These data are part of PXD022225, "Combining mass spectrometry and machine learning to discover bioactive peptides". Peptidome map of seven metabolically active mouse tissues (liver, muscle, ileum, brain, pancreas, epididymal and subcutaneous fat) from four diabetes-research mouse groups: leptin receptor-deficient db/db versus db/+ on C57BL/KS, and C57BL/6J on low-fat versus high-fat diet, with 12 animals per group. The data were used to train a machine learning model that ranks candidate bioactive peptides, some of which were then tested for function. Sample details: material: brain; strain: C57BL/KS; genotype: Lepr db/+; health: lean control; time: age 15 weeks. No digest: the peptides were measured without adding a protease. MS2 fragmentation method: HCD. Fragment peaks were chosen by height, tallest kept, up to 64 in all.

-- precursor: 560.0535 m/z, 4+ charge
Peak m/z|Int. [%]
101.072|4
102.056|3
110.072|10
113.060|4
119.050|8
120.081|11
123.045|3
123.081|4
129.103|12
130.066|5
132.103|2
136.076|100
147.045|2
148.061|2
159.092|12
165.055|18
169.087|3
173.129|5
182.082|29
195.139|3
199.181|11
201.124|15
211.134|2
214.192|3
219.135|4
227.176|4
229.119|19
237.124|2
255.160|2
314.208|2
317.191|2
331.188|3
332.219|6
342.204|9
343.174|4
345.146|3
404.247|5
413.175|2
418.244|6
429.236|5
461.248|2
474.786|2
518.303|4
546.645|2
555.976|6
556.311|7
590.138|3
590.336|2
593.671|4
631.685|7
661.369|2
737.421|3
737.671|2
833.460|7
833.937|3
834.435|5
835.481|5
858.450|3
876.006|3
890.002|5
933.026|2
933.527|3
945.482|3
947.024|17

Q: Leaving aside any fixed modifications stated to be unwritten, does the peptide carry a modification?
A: No reportable modification.

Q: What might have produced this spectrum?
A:
1. LLSDRLHISPDRVYINYY - very strong

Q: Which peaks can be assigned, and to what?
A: 136.076 is imm Y, 182.082 is y1, 947.024 is b16 2+, 201.124 is internal LS, 199.181 is a2, 110.072 is imm H, 833.460 is b14 2+, 556.311 is b14 3+ iso1, 631.685 is b16 3+, 555.976 is b14 3+, 418.244 is b7 2+, 890.002 is b15 2+, 173.129 is internal LS-CO, 835.481 is b7, 429.236 is b4, 518.303 is b9 2+, 227.176 is b2, 593.671 is b15 3+, 345.146 is y2, 314.208 is b3, 474.786 is b8 2+

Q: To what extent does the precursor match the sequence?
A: +9.3 ppm, based on a calculated m/z of 560.0483.

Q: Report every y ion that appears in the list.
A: y1 and y2.